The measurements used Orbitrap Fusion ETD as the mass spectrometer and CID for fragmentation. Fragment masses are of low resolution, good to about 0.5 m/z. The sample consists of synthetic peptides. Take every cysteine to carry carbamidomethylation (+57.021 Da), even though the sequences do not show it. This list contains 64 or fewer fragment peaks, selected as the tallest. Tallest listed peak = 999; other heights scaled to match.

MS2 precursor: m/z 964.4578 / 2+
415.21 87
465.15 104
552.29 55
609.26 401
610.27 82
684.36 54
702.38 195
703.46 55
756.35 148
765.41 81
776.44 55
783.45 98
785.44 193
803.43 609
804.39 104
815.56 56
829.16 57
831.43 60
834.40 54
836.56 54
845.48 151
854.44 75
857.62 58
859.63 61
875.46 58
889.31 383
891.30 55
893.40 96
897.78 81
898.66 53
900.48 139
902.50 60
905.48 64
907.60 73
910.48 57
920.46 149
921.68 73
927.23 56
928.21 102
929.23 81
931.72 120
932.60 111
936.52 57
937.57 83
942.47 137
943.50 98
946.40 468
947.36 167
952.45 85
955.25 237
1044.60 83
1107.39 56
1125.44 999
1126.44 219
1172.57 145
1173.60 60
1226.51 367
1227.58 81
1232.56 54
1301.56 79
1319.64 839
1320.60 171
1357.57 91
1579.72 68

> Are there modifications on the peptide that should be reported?
Nope.

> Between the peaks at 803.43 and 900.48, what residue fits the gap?
It works out to 97.05, which fits proline (P) (residue mass 97.05).

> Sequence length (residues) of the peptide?
A total of 18 residues.

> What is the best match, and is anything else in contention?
{"LKESLMTPGSGAFPYQSD": "99%"}

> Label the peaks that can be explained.
1125.44	y11
1319.64	b13
803.43	b7
609.26	y5
1226.51	y12
1126.44	y11 M+1
702.38	b6
785.44	b7-H2O
1320.60	b13 M+1
756.35	y6
1172.57	b12
900.48	b8
804.39	b7 M+1
1357.57	y13
1044.60	b10
610.27	y5 M+1
1227.58	y12 M+1
1301.56	b13-H2O
854.44	b16++
1579.72	b15
1173.60	b12 M+1
1107.39	y11-H2O
703.46	b6 M+1
684.36	b6-H2O

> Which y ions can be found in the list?
y5, y6, y11, y12 and y13.

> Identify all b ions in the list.
b6, b7, b8, b10, b12, b13, b15 and b16.